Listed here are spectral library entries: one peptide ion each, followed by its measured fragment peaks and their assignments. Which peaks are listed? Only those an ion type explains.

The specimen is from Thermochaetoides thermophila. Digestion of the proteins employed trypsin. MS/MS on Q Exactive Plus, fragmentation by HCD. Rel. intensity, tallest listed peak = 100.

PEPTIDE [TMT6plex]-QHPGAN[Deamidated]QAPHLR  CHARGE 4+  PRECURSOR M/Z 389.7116
110.071 100 Imm-H
158.092 7 y1-NH3
175.118 49 y1
226.118 9 int(PGA)
230.169 85 tag ion
244.092 9 int(GAN[Deamidated])
261.660 12 y4 2+
288.201 15 y2
330.232 21 a1
341.145 17 int(PGAN[Deamidated])
418.214 15 b6 2+
425.261 19 y3
467.292 20 a2
495.286 49 b2
505.286 8 y4-NH3
522.313 55 y4
593.349 17 y5
836.434 11 y7
964.490 11 y9
How sure: fairly confident, 95%

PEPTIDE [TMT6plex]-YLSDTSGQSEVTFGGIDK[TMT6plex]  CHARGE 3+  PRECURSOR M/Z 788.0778
120.081 13 Imm-F
183.112 4 int(LS-H2O)
186.087 7 int(GQ)
189.087 4 int(TS)
199.071 7 int(DT-H2O)
201.123 6 int(LS)
217.081 12 int(DT)
221.128 9 int(TF-CO)
230.170 23 tag ion
249.123 4 int(TF)
255.108 6 int(SGQ-H2O)
273.119 7 int(SGQ)
376.275 55 y1
393.233 7 b1
405.214 3 int(VTFG)
491.302 55 y2
506.316 10 b2
593.348 7 b3
604.386 17 y3
661.408 44 y4
708.376 32 b4
718.429 100 y5
791.414 6 b5-H2O
809.424 36 b5
865.498 40 y6
878.444 8 b6-H2O
896.455 35 b6
935.464 5 b7-H2O
953.477 26 b7
966.547 45 y7
1053.539 7 a8
1065.613 10 y8
1081.535 34 b8
1150.556 6 b9-H2O
1168.567 10 b9
1279.601 4 b10-H2O
1297.610 21 b10
1396.679 6 b11
1479.715 3 b12-H2O
How sure: confident, 99%

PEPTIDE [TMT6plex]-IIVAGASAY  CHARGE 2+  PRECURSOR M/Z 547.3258
136.075 24 Imm-Y
141.066 7 int(AS-H2O)
159.076 9 int(AS)
182.081 53 y1
230.170 34 tag ion
253.118 18 y2
315.258 7 a1
343.253 18 b1
456.337 40 b2
527.412 4 a3
555.405 79 b3
626.443 65 b4
683.464 100 b5
726.506 9 a6
754.502 56 b6
823.523 64 b7-H2O
841.534 32 b7
894.561 7 b8-H2O
912.571 5 b8
How sure: confident, 99%

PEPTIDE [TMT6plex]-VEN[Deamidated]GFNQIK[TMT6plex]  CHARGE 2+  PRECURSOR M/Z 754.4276
120.081 5 Imm-F
230.170 37 tag ion
301.243 12 a1
329.238 17 b1
376.275 35 y1
430.285 5 a2
458.280 24 b2
489.358 10 y2
573.307 100 b3
617.417 7 y3
630.329 5 b4
714.434 3 y4-NH3
745.423 9 precursor-H2O 2+
745.919 17 precursor-NH3 2+
749.402 2 a5
777.396 3 b5
878.526 4 y5
891.440 8 b6
935.550 96 y6
1019.498 15 b7
1033.550 3 y7-NH3
1050.578 21 y7
1104.586 2 a8
1132.584 11 b8
1161.610 2 y8-H2O
1179.618 20 y8
How sure: confident, 99%